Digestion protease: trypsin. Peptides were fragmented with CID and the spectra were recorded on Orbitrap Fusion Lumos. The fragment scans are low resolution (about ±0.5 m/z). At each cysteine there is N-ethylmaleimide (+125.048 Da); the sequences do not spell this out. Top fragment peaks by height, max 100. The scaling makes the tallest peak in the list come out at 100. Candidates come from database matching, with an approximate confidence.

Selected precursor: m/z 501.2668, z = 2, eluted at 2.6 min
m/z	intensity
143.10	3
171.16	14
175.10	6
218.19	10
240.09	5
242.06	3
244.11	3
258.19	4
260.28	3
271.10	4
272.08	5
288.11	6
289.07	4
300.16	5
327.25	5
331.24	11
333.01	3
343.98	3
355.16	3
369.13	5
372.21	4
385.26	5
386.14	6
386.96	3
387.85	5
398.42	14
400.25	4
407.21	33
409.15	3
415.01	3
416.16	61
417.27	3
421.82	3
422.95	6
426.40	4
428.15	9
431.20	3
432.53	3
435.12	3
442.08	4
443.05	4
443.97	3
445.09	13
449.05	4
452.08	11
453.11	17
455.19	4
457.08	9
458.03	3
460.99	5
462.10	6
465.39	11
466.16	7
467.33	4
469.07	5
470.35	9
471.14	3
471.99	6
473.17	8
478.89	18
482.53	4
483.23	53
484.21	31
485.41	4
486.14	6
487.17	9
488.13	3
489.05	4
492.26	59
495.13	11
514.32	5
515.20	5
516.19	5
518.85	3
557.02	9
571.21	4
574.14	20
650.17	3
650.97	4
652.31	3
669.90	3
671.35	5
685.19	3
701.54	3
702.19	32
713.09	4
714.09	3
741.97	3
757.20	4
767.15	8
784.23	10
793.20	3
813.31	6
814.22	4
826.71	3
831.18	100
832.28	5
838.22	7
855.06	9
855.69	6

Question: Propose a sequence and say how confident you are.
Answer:
* AVEQENLAK (confidence 99%)

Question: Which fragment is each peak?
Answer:
| m/z | ion |
|---|---|
| 831.18 | y7 |
| 416.16 | y7^2 |
| 492.26 | prec-H2O^2 |
| 407.21 | y7-H2O^2 |
| 702.19 | y6 |
| 574.14 | y5 |
| 171.16 | b2 |
| 445.09 | y4 |
| 331.24 | y3 |
| 218.19 | y2 |
| 784.23 | b7 |
| 557.02 | b5 |
| 428.15 | b4 or y4-NH3 |
| 855.06 | b8 |
| 767.15 | b7-NH3 |
| 838.22 | b8-NH3 |
| 832.28 | y7 M+1 |
| 272.08 | a3 |